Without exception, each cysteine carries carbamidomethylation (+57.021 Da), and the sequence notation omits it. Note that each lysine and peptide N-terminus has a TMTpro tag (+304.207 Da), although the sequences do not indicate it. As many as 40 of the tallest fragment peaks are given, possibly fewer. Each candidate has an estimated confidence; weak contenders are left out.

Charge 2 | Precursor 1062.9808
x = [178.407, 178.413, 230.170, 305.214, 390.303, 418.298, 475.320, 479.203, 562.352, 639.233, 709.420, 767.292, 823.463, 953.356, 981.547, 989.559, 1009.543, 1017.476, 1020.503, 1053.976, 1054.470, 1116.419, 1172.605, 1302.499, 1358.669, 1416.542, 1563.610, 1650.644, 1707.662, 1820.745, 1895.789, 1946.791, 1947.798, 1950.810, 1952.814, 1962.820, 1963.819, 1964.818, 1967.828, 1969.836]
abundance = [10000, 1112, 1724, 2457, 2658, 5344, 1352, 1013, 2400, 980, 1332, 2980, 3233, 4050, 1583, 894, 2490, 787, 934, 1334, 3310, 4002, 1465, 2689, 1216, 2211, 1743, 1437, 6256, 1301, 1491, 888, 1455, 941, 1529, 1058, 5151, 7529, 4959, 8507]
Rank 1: LGSFNWYGEQCSCGR
Estimated probability: 99%
Mods: only the fixed ones; Formula: C85[13C]7H134N24[15N]2O28S2; Theoretical neutral mass: 2123.9478 Da; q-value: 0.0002; Protein match: Dual specificity protein phosphatase 12 (DUSP12, Q9UNI6); Residues: 297-311; Taxon: Homo sapiens; Precursor neutral mass: 2123.947 Da; Residues whose order the peaks leave open: G8-E9, S12-R15
Matched peaks:
* 1707.662 = y14
* 418.298 = b1
* 953.356 = y8
* 1116.419 = y9
* 1054.470 = prec-NH3^2+
* 823.463 = b5
* 767.292 = y6
* 1302.499 = y10
* 390.303 = a1
* 1009.543 = b6
* 305.214 = whole tag
* 562.352 = b3
* 1416.542 = y11
* 1563.610 = y12
* 981.547 = a6
* 1172.605 = b7
* 1650.644 = y13
* 475.320 = b2
* 1053.976 = prec-H2O^2+
* 709.420 = b4
* 1358.669 = b9
* 479.203 = y4
* 639.233 = y5

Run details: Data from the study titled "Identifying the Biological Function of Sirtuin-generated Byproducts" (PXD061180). Taxonomy: Homo sapiens. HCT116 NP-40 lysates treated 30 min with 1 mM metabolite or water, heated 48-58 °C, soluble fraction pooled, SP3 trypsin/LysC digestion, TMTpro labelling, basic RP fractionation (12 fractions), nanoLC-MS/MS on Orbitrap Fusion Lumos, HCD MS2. Digested with trypsin. Tandem mass spectra were obtained on Orbitrap Fusion Lumos by means of HCD fragmentation.